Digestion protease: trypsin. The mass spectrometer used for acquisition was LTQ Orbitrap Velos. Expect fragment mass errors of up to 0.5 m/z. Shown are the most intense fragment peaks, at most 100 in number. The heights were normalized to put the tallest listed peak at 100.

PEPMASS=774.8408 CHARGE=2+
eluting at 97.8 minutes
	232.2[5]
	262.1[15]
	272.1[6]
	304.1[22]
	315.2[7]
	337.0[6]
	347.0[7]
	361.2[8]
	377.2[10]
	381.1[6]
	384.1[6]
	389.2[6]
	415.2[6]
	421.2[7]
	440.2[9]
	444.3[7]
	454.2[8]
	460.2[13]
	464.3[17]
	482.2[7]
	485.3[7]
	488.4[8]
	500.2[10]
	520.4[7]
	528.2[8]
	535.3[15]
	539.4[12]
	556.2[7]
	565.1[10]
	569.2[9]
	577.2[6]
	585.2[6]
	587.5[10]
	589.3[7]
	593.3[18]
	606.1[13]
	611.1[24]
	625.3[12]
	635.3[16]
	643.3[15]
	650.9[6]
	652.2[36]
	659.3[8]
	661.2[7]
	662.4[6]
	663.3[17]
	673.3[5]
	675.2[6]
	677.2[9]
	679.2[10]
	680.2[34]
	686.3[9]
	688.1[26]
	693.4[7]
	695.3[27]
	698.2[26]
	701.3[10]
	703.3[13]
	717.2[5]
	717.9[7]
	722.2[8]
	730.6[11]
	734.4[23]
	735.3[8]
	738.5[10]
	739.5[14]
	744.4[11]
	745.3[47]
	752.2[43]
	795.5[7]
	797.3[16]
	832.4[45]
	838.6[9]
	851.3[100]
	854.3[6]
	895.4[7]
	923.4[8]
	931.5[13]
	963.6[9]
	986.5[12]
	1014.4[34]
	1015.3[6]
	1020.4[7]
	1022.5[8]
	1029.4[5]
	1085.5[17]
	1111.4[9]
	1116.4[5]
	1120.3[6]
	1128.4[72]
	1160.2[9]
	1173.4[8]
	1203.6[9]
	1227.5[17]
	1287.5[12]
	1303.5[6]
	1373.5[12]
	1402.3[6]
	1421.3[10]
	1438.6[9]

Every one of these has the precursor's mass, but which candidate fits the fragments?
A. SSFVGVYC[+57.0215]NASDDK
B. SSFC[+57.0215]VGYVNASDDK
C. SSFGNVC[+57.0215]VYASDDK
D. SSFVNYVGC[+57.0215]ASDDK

D, namely SSFVNYVGC[+57.0215]ASDDK. Matching b and y ions: 14 for A, 11 for B, 14 for C and 19 for D.

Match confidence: 99%
Peak identities: y8 (851.3), y10 (1128.4), y7 (752.2), b6-H2O (680.2), y9 (1014.4), y6 (695.3), b6 (698.2), b3-H2O (304.1), y4 (464.3), b10 (1085.5), y11 (1227.5), b7 (797.3), y5 or b5 (535.3), y2 (262.1), b12 (1287.5), y3 (377.2), y10-NH3 (1111.4), y6-H2O (677.2), b4 (421.2), b8 (854.3), y9 iso1 (1015.3)